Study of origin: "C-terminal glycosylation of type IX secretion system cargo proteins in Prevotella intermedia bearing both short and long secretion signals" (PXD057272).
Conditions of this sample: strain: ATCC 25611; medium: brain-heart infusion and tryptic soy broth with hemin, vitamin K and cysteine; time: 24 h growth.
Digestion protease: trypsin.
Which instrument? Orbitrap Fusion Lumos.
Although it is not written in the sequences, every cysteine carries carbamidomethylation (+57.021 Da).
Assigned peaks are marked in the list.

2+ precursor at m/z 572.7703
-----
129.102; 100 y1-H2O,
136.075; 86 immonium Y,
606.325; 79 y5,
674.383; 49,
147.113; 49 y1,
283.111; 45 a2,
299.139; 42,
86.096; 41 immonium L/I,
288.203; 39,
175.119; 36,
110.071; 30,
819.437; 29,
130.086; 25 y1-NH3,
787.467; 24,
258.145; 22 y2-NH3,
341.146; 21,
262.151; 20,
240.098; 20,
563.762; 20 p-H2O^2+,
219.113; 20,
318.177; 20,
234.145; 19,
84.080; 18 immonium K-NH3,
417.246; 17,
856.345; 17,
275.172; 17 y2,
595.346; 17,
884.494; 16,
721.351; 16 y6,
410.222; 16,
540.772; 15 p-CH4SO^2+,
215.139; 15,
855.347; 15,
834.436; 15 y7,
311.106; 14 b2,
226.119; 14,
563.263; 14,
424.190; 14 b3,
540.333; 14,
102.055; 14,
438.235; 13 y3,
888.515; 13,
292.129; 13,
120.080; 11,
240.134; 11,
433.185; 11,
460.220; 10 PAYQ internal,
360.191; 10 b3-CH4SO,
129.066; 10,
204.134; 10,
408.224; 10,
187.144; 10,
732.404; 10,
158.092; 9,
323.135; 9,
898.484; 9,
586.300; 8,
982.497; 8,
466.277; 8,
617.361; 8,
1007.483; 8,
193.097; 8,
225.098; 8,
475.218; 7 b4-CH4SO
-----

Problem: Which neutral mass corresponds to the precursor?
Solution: A neutral mass of 1143.526 Da follows from (m/z − 1.00728) × 2.

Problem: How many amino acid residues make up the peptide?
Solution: Peptide length = 9 residues.

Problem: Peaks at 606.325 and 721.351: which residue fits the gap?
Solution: With a residue mass of 115.027, aspartate (D) matches the gap of 115.026.

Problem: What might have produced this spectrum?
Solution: M(+15.99)YIDPAYQK
P(correct): 0.99
Likely interfering peptide: EQTITGVVNGK (2+), giving 204.13 y2; 318.18 y3; 417.25 y4; 674.38 y7; 787.47 y8; 888.52 y9